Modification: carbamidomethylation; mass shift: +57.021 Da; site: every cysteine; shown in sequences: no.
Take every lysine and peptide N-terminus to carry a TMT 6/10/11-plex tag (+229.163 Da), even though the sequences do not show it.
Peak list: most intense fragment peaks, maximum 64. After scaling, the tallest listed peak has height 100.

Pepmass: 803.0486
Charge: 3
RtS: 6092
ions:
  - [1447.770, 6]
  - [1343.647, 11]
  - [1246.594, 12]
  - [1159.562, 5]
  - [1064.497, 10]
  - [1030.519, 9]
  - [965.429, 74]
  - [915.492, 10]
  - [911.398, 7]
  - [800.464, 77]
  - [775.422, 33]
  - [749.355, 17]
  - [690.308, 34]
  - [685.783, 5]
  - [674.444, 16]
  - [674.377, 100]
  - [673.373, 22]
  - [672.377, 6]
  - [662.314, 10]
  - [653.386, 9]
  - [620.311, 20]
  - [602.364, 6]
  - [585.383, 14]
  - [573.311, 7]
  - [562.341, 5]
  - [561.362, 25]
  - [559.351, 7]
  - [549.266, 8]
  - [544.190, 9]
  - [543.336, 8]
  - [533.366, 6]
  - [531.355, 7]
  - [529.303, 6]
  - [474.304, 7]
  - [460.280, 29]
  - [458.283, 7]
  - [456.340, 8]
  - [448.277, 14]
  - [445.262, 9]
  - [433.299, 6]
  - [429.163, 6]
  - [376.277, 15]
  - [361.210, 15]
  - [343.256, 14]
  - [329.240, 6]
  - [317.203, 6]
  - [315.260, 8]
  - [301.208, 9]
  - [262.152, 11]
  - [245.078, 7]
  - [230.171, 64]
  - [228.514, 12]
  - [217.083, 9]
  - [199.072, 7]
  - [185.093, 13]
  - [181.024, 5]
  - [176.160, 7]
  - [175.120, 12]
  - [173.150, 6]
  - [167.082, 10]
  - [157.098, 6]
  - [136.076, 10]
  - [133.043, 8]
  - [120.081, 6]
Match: MVCETDVPSEDDPTQLVSR [99%]
PTMs: only the fixed ones
Theoretical neutral mass: 2406.1246 Da
Error: -0.3 ppm
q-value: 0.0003
Species: Saccharomyces cerevisiae
Neutral mass: 2406.124 Da
Residues the ladder does not order: T5-D6, P13-T14, L16-V17
Peak labels:
133.043	imm C(cam)
175.120	y1
230.171	tag ion
262.152	y2
361.210	b1
429.163	int. PSED
460.280	b2
474.304	y4
544.190	int. PSEDD
602.364	y5
620.311	b3
749.355	b4
800.464	y7
915.492	y8
965.429	b6
1030.519	y9
1064.497	b7
1159.562	y10
1246.594	y11
1343.647	y12

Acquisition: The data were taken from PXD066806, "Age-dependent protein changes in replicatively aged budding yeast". Taxon: Saccharomyces cerevisiae. The sample: strain: BY4743 (diploid); material: isolated nuclei. Digestion enzyme: trypsin. Mass spectrometer used: Q Exactive.